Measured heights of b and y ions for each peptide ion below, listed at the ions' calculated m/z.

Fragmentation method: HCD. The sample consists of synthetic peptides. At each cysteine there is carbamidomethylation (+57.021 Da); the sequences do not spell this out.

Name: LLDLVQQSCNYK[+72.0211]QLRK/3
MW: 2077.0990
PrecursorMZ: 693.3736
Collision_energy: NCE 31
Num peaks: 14
147.113 22 y1
227.175 59 b2
303.214 14 y2
342.202 100 b3
416.298 19 y3
455.286 10 b4
544.357 21 y4
554.355 3 b5
744.473 13 y5
810.472 1 b7
831.911 2 b13²⁺
868.959 7 y13²⁺
907.536 3 y6
1021.579 4 y7

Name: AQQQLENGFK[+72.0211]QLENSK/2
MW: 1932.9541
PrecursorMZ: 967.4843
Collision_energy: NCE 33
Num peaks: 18
147.113 31 y1
200.103 92 b2
234.145 43 y2
328.162 51 b3
348.188 76 y3
456.220 44 b4
477.230 70 y4
533.282 10 y8²⁺
569.304 31 b5
590.314 100 y5
718.373 55 y6
918.489 64 y7
1065.557 34 y8
1122.579 71 y9
1236.622 86 y10
1365.664 84 y11
1478.749 58 y12
1606.807 14 y13

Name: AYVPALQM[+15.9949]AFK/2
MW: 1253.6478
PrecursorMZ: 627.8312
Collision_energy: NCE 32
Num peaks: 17
147.113 11 y1
235.108 100 b2
294.181 2 y2
334.176 6 b3
365.218 3 y3
377.202 1 y6²⁺
461.247 53 y8²⁺
502.266 1 b5
510.781 2 y9²⁺
512.254 6 y4
592.313 1 y10²⁺
640.312 5 y5
743.409 1 b7
753.396 10 y6
824.433 11 y7
921.486 51 y8
1020.555 2 y9

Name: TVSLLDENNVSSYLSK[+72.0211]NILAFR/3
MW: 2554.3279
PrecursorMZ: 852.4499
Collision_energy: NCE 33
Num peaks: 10
175.119 100 y1
201.123 35 b2
322.187 15 y2
393.224 35 y3
506.309 31 y4
733.436 53 y6
785.435 15 y13²⁺
1020.584 69 y8
1422.675 17 b13
1470.795 29 y12

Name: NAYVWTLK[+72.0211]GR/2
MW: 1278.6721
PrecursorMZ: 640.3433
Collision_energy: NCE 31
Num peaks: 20
175.119 13 y1
186.087 39 b2
232.140 13 y2
323.698 1 y5²⁺
349.151 84 b3
416.737 1 y6²⁺
432.257 14 y3
448.219 9 b4
545.341 12 y4
547.803 1 y8²⁺
553.287 1 b9²⁺
634.298 1 b5
646.388 36 y5
735.346 1 b6
832.468 100 y6
848.430 1 b7
931.536 50 y7
1048.546 1 b8
1094.599 24 y8
1165.636 1 y9

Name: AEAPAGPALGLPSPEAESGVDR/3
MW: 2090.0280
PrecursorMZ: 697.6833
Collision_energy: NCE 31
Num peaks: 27
175.119 33 y1
201.087 66 b2
272.124 14 b3
290.146 11 y2
367.177 9 y7²⁺
440.214 4 b5
480.225 100 y9²⁺
497.235 8 b6
523.741 2 y10²⁺
533.268 30 y5
572.267 20 y11²⁺
594.288 13 b7
628.810 3 y12²⁺
662.310 15 y6
665.325 20 b8
733.348 30 y7
778.409 8 b9
797.907 2 y16²⁺
835.431 40 b10
862.390 17 y8
910.463 13 y19²⁺
959.443 42 y9
1010.503 1 y21²⁺
1046.475 14 y10
1143.528 42 y11
1313.633 4 y13
1426.717 2 y14